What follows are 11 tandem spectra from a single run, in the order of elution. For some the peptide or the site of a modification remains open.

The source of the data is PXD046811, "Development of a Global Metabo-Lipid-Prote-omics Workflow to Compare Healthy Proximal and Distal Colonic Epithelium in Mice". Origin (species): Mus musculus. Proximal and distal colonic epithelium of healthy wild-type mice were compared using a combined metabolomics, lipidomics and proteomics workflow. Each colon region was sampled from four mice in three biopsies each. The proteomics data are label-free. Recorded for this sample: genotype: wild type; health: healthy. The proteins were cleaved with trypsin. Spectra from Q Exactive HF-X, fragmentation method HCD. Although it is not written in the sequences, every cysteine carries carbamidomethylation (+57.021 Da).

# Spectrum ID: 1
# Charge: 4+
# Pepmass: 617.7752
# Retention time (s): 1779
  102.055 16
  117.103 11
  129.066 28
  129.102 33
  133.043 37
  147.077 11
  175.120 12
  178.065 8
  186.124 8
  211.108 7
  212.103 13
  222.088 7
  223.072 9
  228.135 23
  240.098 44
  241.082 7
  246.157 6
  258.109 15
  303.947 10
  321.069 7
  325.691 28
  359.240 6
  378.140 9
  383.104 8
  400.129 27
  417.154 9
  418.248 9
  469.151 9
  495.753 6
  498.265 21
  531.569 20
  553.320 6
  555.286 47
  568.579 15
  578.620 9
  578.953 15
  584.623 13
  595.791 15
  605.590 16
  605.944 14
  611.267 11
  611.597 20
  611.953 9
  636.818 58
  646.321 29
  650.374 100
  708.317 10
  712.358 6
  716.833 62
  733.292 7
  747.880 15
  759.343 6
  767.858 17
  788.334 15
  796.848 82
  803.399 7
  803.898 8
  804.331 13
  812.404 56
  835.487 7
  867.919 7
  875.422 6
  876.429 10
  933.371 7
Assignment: QQQQMEQEKQELMASM(+15.99)EEAR - speculative or QQQQMEQEKQELM(+15.99)ASMEEAR - speculative
The peaks do not settle the modification site.
Measured neutral mass: 2467.072 Da
Ion assignments, assuming the first: imm E (102.055) | y1 (175.120) | b2-NH3 (240.098) | y2 (246.157) | b11++ (708.317)
Likely interfering peptide: EQCCYNCGKPGHLAR/3 at m/z 617.27, with b2 (258.109) | y3 (359.240) | y5 (553.320) | y6 (650.374) | y8 (835.487)

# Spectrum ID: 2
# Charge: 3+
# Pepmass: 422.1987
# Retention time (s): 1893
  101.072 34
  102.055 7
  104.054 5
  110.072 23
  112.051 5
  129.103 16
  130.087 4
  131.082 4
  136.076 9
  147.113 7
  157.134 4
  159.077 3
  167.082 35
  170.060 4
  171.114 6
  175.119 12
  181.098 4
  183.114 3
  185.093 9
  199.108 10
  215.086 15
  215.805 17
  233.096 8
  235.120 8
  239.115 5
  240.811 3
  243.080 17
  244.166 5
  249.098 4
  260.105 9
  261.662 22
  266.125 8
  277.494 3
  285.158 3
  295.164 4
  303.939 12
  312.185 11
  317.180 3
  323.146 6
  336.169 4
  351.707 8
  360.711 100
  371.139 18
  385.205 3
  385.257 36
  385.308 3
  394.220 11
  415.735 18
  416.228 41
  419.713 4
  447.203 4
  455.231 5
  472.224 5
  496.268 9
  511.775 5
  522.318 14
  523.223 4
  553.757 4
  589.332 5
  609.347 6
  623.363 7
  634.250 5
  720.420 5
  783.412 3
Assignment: ASYCGHTEIAR - good
Backbone bonds with an ion: 5 of 10; Measured neutral mass: 1263.574 Da; Order not shown by the fragments: A1-S2, G5-H6, T7-A10
Ion assignments: imm E (102.055) | imm H (110.072) | a2 (131.082) | imm Y (136.076) | b2 (159.077) | y1 (175.119) | y8++ (472.224) | y9++ (553.757) | y5 (589.332) | y7 (783.412)

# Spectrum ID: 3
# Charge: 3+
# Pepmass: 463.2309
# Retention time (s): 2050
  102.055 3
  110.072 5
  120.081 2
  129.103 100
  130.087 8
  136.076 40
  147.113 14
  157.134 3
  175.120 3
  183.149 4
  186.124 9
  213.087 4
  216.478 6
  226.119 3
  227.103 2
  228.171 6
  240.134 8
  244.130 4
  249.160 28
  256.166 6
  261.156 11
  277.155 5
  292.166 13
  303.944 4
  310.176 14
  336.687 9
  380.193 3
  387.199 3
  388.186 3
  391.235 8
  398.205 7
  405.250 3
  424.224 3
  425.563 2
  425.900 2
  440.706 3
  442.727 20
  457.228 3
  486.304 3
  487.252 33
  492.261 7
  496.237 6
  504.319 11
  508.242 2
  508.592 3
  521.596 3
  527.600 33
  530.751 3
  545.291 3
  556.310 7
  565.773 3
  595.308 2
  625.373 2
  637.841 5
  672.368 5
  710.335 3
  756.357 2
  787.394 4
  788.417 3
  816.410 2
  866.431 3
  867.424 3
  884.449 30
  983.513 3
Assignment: EKYEKDVADYK - firm
Backbone bonds with an ion: 6 of 10; Measured neutral mass: 1386.671 Da; Order not shown by the fragments: E1-K2, Y3-K5, A8-D9
Ion assignments: a1 (102.055) | y1-H2O (129.103) | y1-NH3 (130.087) | imm Y (136.076) | y1 (147.113) | b2-H2O (240.134) | y2-H2O (292.166) | y2 (310.176) | b6-H2O++ (388.186) | parent-H2O+++ (457.228) | y4 (496.237) | b9-H2O++ (530.751) | y9++ (565.773) | y5 (595.308) | y6 (710.335)
Likely interfering peptide: LYKVPDGKPENK/3 at m/z 463.26, with y2 (261.156) | b2 (277.155) | b3 (405.250) | y4 (487.252) | b4 (504.319) | y6 (672.368) | y7 (787.394) | y8 (884.449) | y9 (983.513)

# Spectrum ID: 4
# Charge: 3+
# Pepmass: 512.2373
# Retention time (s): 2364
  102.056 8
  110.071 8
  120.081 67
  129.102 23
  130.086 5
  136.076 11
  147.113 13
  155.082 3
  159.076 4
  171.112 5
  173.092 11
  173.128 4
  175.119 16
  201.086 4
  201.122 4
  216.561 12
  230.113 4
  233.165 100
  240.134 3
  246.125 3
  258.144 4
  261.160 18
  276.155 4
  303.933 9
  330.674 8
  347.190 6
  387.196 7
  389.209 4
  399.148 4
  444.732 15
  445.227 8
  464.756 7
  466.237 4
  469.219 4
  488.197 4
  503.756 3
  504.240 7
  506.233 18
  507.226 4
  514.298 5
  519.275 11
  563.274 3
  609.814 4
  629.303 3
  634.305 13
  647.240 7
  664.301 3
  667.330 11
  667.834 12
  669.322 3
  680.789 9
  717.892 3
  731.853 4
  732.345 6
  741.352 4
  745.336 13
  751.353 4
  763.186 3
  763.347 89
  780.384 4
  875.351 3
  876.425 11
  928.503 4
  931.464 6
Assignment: EMDRDLDRDVDR - good
Backbone bonds with an ion: 7 of 11; Measured neutral mass: 1533.690 Da; Order not shown by the fragments: M2-D3, R4-D5, L6-D7, V10-D11
Ion assignments: a1 (102.056) | y1 (175.119) | y5++ (330.674) | y9+++ (387.196) | y3 (389.209) | y7++ (444.732) | y11+++ (469.219) | y4 (504.240) | parent-H2O+++ (506.233) | b8-H2O++ (507.226) | y10-NH3++ (629.303) | b5 (647.240) | b11++ (680.789) | b7 (875.351)
Likely interfering peptide: FIEDTAAEK/2 at m/z 512.25, with y1 (147.113) | b2 (261.160) | y2 (276.155) | y3 (347.190) | y5 (519.275) | y6 (634.305) | y7 (763.347) | y8 (876.425)

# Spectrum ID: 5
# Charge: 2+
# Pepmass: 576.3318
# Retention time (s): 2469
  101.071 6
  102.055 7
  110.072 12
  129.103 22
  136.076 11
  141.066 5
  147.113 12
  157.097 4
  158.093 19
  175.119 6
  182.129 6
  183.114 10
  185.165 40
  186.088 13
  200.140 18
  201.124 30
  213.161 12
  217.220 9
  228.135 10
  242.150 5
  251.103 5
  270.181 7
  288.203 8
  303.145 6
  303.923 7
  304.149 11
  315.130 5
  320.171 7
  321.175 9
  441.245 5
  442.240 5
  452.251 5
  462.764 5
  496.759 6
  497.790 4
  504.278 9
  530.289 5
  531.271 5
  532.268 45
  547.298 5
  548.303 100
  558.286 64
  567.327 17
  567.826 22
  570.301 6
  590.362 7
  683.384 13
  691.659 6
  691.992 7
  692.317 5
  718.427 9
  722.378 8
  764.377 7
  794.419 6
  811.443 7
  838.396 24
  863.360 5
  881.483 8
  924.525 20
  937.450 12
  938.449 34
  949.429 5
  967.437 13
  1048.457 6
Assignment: QVLQLQASHK - firm
Backbone bonds with an ion: 6 of 9; Measured neutral mass: 1150.649 Da; Order not shown by the fragments: Q1-V2, A7-H9
Ion assignments: a1 (101.071) | imm H (110.072) | y1-H2O (129.103) | y1 (147.113) | a2 (200.140) | b2 (228.135) | y4 (442.240) | b4-NH3 (452.251) | y8++ (462.764) | parent-H2O++ (567.327) | parent-H2O++ M+1 (567.826) | y5 (570.301) | y6 (683.384) | y7-NH3 (794.419) | y7 (811.443) | y8 (924.525)

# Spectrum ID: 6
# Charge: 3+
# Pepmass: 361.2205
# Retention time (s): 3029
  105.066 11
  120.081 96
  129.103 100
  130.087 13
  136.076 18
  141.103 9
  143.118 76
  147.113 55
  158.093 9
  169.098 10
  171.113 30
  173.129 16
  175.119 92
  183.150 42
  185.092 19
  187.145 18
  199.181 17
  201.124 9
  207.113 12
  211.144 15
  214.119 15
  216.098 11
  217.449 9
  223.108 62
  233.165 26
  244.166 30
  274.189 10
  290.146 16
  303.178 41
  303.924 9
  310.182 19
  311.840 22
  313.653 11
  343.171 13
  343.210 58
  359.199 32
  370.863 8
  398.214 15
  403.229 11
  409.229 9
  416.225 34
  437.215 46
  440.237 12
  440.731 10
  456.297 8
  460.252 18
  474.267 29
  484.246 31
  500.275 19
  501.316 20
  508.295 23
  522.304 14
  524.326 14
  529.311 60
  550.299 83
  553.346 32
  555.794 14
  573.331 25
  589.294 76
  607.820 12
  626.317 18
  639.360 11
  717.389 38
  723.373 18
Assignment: RSATLPLPAR - firm
Backbone bonds with an ion: 6 of 9; Measured neutral mass: 1080.640 Da; Order not shown by the fragments: R1-A3, P8-A9
Ion assignments: b3++ (158.093) | y1 (175.119) | y3 (343.210) | b4-H2O (398.214) | b4 (416.225) | y4 (456.297) | a5 (501.316) | b5 (529.311) | y5 (553.346)
Likely interfering peptide: ISYKDALDR/3 at m/z 360.86, with b2 (201.124) | y2 (290.146) | y3 (403.229) | y4 (474.267) | y5 (589.294) | y6 (717.389)

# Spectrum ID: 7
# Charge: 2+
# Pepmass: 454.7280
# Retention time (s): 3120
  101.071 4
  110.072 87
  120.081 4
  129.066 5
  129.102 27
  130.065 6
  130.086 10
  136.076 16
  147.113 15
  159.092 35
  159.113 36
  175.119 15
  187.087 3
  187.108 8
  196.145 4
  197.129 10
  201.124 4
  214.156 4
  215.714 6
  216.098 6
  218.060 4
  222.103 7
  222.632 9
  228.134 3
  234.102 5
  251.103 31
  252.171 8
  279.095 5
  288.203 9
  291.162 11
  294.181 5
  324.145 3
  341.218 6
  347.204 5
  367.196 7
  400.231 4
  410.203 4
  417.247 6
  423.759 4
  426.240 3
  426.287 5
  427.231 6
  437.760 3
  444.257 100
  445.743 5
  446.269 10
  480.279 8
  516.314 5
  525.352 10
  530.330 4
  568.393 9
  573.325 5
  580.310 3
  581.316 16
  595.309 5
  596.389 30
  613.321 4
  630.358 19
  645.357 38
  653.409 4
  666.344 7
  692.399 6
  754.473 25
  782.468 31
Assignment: DYNVEIR - good
Backbone bonds with an ion: 5 of 6; Measured neutral mass: 907.441 Da; Order not shown by the fragments: D1-Y2
Ion assignments: imm Y (136.076) | y1 (175.119) | a2 (251.103) | b2 (279.095) | y2 (288.203) | y3 (417.247) | y4 (516.314) | y5 (630.358)
Likely interfering peptide: RVGIVAWHPTAR/3 at m/z 454.93, with y3 (347.204) | y4 (444.257) | b5 (525.352) | y5 (581.316) | b6 (596.389) | b7 (782.468)

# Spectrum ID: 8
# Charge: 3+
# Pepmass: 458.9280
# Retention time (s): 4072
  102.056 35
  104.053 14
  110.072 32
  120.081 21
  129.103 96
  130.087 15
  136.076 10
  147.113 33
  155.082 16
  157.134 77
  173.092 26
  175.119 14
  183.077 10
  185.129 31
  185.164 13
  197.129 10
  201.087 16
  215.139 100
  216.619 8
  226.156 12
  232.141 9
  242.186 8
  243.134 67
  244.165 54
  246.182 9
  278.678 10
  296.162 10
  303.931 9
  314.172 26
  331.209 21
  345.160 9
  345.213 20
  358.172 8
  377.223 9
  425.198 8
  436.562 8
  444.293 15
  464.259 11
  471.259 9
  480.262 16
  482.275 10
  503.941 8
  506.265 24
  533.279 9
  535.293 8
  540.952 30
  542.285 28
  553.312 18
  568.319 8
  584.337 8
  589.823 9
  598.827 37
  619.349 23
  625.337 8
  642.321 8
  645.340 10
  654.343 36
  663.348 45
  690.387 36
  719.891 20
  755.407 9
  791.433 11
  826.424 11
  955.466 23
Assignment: VKENLTALEMVK - good
Backbone bonds with an ion: 8 of 11; Measured neutral mass: 1373.762 Da; Order not shown by the fragments: V1-N4
Ion assignments: imm E (102.056) | imm M (104.053) | y1-H2O (129.103) | y1-NH3 (130.087) | y1 (147.113) | y2 (246.182) | y3 (377.223) | b4 (471.259) | y4 (506.265) | b5 (584.337) | y5 (619.349) | y6 (690.387) | y7 (791.433)

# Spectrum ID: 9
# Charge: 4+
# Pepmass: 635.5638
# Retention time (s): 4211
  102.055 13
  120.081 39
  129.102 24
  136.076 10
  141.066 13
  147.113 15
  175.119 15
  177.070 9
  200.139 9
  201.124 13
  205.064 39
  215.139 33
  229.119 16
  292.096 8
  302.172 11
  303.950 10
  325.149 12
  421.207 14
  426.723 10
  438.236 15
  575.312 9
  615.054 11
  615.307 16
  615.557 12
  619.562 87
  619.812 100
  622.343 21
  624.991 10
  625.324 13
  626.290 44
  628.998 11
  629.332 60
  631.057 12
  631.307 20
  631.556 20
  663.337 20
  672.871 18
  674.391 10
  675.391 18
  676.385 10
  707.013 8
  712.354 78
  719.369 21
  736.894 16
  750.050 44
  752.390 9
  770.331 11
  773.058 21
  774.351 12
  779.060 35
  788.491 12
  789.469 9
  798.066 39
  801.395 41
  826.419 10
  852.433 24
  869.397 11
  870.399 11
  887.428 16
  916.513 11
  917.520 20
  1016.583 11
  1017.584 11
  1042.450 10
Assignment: M(+15.99)GSIFDREDQTSSRPGSLAALER - good
Backbone bonds with an ion: 10 of 22; Measured neutral mass: 2538.226 Da; Order not shown by the fragments: R7-D9, S12-E22
Ion assignments: imm E (102.055) | imm F (120.081) | b2-CH4SO (141.066) | y1 (175.119) | a2 (177.070) | b2 (205.064) | b3 (292.096) | parent-CH4SO++++ (619.562) | parent-CH4SO++++ M+1 (619.812) | y12++ (622.343) | y17+++ (624.991) | y17+++ M+1 (625.324) | parent-H2O++++ (631.057) | parent-NH3++++ (631.307) | parent-NH3++++ M+1 (631.556) | y18+++ (663.337) | y13++ (672.871) | y19+++ (712.354) | y14++ (736.894) | y20+++ (750.050) | y21+++ (779.060) | y22+++ (798.066)

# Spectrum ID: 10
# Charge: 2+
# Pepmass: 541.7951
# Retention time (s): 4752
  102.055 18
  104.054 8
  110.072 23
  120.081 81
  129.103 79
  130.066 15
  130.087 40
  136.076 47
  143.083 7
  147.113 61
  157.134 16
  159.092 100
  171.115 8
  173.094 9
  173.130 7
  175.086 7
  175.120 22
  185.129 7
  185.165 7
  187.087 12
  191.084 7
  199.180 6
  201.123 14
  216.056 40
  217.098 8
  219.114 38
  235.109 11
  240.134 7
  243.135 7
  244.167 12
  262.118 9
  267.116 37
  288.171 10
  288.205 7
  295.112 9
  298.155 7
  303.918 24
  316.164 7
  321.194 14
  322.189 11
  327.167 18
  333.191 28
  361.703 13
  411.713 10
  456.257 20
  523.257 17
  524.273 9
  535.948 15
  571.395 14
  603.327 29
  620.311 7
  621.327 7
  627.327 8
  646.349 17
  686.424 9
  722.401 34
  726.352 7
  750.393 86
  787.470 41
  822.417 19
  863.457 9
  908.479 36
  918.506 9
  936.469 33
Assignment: AIRDFFWK - firm
Backbone bonds with an ion: 5 of 7; Measured neutral mass: 1081.576 Da; Order not shown by the fragments: A1-I2, R3-D4
Ion assignments: imm F (120.081) | y1-H2O (129.103) | y1-NH3 (130.087) | y1 (147.113) | a2 (157.134) | imm W (159.092) | b2 (185.129) | y2-NH3 (316.164) | y2 (333.191) | b4 (456.257) | b5 (603.327) | y4 (627.327) | a6 (722.401) | b6 (750.393) | a7 (908.479) | b7 (936.469)
Likely interfering peptide: YMTDGILLR/2 at m/z 541.29, with y1 (175.120) | y2 (288.205) | b2 (295.112) | y5 (571.395) | y6 (686.424) | y7 (787.470) | y8 (918.506)

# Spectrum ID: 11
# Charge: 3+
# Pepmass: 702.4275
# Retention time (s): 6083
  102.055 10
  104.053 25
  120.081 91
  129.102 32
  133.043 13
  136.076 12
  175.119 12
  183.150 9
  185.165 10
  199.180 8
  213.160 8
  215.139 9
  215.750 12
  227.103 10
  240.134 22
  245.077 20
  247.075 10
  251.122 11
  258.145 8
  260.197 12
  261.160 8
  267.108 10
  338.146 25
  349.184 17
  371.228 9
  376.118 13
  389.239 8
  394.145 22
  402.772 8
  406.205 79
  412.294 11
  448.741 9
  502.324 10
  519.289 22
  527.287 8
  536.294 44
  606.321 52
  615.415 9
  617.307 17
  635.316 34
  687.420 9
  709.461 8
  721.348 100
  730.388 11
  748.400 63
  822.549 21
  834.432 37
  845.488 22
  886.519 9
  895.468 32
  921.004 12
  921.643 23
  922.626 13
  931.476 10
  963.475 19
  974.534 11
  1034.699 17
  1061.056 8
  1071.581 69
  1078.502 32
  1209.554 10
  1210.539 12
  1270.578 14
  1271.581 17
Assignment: KLGIPVTIVLPEGTSVQVVR - good
Backbone bonds with an ion: 8 of 19; Measured neutral mass: 2104.261 Da; Order not shown by the fragments: K1-I4, P5-T7, V9-L10, G13-T14, S15-V19
Ion assignments: imm E (102.055) | y1 (175.119) | b8-H2O++ (402.772) | b4 (412.294) | y10-H2O++ (527.287) | y10++ (536.294) | y6 (687.420) | b7 (709.461) | b8 (822.549) | y8 (845.488) | y9 (974.534) | b10 (1034.699) | y10 (1071.581)
Likely interfering peptide: EHAPSIIFMDEIDSIGSSR/3 at m/z 702.01, with b2 (267.108) | b3 (338.146) | y3 (349.184) | y4 (406.205) | y5 (519.289) | y6 (606.321) | b6 (635.316) | y7 (721.348) | b7 (748.400) | y8 (834.432) | b8 (895.468) | y9 (963.475) | y10 (1078.502) | y11 (1209.554) | b11 (1270.578)